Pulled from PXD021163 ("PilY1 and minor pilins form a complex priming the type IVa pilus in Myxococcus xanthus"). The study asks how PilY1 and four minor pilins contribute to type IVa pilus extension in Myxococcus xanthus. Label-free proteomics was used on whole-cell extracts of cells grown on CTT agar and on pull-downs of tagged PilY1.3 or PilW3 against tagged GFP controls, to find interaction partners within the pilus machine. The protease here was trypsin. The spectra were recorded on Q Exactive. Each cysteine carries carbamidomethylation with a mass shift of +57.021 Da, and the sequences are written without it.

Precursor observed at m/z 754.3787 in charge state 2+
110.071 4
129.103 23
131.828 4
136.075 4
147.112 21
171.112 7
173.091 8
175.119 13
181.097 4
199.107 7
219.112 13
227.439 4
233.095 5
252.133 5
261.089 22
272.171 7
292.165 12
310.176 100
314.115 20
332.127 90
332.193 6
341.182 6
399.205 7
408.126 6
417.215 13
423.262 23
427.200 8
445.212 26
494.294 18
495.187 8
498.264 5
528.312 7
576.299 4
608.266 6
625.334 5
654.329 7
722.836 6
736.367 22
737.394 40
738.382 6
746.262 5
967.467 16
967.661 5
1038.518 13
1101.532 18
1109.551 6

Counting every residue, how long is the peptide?
15 residues in total.

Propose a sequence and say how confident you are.
- AEPTAATEPAAPEPR (prob. 90%)

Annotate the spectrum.
173.091 -> a2 | 175.119 -> y1 | 272.171 -> y2 | 498.264 -> y4 | 654.329 -> y13(2+) | 737.394 -> y7 | 967.467 -> y9 | 1038.518 -> y10 | 1109.551 -> y11

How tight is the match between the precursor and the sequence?
Theoretical m/z = 754.3730, thus error = +7.6 ppm.